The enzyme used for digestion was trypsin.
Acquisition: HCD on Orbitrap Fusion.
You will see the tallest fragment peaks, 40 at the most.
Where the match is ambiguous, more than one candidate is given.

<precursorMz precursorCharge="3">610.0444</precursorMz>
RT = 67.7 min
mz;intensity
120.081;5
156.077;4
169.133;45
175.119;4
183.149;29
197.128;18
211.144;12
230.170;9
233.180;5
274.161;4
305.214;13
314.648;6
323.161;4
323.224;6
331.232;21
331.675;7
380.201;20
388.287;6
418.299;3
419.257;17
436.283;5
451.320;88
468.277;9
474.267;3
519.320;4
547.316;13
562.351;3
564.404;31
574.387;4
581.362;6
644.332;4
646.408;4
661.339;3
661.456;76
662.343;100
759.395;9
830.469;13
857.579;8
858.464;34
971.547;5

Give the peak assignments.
{"169.133": "int PV-CO", "183.149": "int IP-CO", "197.128": "int PV", "211.144": "int IP", "305.214": "intact tag", "331.232": "y3++", "419.257": "b1", "451.320": "y1", "519.320": "a2", "547.316": "b2", "564.404": "y2", "644.332": "b3-H2O", "661.456": "y3", "662.343": "b3", "759.395": "b4", "830.469": "a5", "857.579": "y5", "858.464": "b5", "971.547": "b6"}

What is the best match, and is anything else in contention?
(+304.21)-NQDPVIPVPLK(+304.21), 99%

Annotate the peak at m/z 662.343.
Peak at m/z 662.343, assigned b3: the first 3 residues (NQD), charge 1+.

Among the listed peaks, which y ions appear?
y1, y2, y3 and y5.

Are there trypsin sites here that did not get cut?
No site was missed.

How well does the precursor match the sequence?
The m/z should be 610.0444 in theory, so the error is -0.1 ppm.